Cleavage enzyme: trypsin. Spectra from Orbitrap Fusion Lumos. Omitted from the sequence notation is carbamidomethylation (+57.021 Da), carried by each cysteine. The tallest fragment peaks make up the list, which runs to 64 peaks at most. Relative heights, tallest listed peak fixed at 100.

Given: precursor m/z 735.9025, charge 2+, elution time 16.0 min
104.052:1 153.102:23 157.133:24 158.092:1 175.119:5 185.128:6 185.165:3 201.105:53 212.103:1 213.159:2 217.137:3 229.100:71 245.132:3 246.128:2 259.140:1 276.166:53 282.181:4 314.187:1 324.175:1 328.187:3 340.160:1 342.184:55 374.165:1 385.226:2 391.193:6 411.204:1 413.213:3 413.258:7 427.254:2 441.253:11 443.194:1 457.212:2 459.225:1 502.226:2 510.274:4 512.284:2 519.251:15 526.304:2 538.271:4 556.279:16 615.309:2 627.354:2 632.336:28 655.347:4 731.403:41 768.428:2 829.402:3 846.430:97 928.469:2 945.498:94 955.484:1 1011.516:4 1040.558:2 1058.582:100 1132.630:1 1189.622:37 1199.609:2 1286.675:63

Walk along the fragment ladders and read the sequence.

The precursor is at m/z 735.9025, its charge is 2+, and its neutral mass is 1469.790 Da.

y series read C-terminus first; origin at water plus a proton (19.018):
y1 175.119: +156.101 = R
y2 276.166: +101.047 = T
y3 391.193: +115.027 = D
y4 519.251: +128.058 = Q
y5 632.336: +113.085 = L/I
y6 731.403: +99.067 = V
y7 846.430: +115.027 = D
y8 945.498: +99.068 = V
y9 1058.582: +113.084 = L/I
y10 1189.622: +131.040 = M
y11 1286.675: +97.053 = P
Remainder from the last y ion to MH+: 184.12 = a gap that fits A + L/I (order open)

Stepping through the b ions from the N-terminus, beginning from a proton (1.007):
b2 185.128: +184.121 = a gap that fits A + L/I (order open)
b3 282.181: +97.053 = P
b5 526.304: +244.123 = a gap that fits F + P, or L/I + M (order open)

These singly charged ions give only part of the sequence: <gap 184.121>PMLVDVLQDTR. Read L as L or I.

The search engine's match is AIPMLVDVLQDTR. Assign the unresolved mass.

AI weighs 184.121, for the gap of 184.121.
Its calculated mass is 1469.791 Da, and the precursor gives 1469.790.

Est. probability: 0.99
Marked peaks:
  175.119 y(1) +R
  276.166 y(2) +T
  391.193 y(3) +D
  519.251 y(4) +Q
  632.336 y(5) +L
  731.403 y(6) +V
  846.430 y(7) +D
  945.498 y(8) +V
  1058.582 y(9) +L
  1189.622 y(10) +M
  1286.675 y(11) +P
  185.128 b(2) +AI
  282.181 b(3) +P
  526.304 b(5) +ML
  158.092 y(1)-NH3
  259.140 y(2)-NH3
  374.165 y(3)-NH3
  502.226 y(4)-NH3
  615.309 y(5)-NH3
  829.402 y(7)-NH3
  928.469 y(8)-NH3
  157.133 a(2)
  185.165 internal LV-CO
  201.105 internal PM-CO
  213.159 internal LV
  217.137 internal ML-CO
  229.100 internal PM
  245.132 internal ML
  328.187 internal LVD
  342.184 internal IPM
  427.254 internal LVDV
  441.253 internal PMLV
  459.225 internal MLVD
  556.279 internal PMLVD
  655.347 internal PMLVDV
  104.052 Imm-M